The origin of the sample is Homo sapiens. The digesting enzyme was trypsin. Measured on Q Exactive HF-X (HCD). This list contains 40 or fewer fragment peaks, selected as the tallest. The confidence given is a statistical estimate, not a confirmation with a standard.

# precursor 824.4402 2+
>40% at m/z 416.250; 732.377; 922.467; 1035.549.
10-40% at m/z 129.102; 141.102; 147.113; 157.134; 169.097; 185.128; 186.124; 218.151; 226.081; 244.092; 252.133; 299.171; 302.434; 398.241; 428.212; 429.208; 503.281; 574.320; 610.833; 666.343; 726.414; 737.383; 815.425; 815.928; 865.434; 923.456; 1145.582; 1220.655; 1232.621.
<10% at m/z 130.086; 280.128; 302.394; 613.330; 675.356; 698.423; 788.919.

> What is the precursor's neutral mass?
1646.866 Da, which is the difference m/z − 1.00728 multiplied by 2.

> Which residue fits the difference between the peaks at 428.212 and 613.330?
The difference is 185.118, which corresponds to lysine (K) with carbamidomethylation, residue mass 185.116.

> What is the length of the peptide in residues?
15 amino acid residues.

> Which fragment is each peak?
y_1	147.113
y_2	218.151
y_4	416.250
y_5	503.281
y_6	574.320
y_7	737.383
y_8	865.434
y_9	922.467
y_10	1035.549
y_11	1220.655
y_11++	610.833
y_12++	675.356
y_13++	732.377
y_14++	788.919
b_2	185.128
b_3	299.171
b_4	428.212
b_5	613.330
b_6	726.414
b_11	1232.621
y_1-H2O	129.102
y_1-NH3	130.086
y_4-H2O	398.241
a_2	157.134
a_6	698.423
parent-H2O++	815.425
parent-NH3++	815.928
int. NE-H2O	226.081
int. NE	244.092
int. NEK(+57.02)	429.208

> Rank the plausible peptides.
AINEK(+57.02)LGQYASPTAK
Conf.: 90%

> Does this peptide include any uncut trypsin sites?
Count: 0.

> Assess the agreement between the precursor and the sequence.
The calculated value is m/z 824.4387, and the resulting error is +1.9 ppm.

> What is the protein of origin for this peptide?
Complement C4-A (C4A, P0C0L4), residues 686 to 700 (shared; other genes: 1).

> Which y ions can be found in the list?
y1, y2, y4, y5, y6, y7, y8, y9, y10, y11, y12, y13 and y14.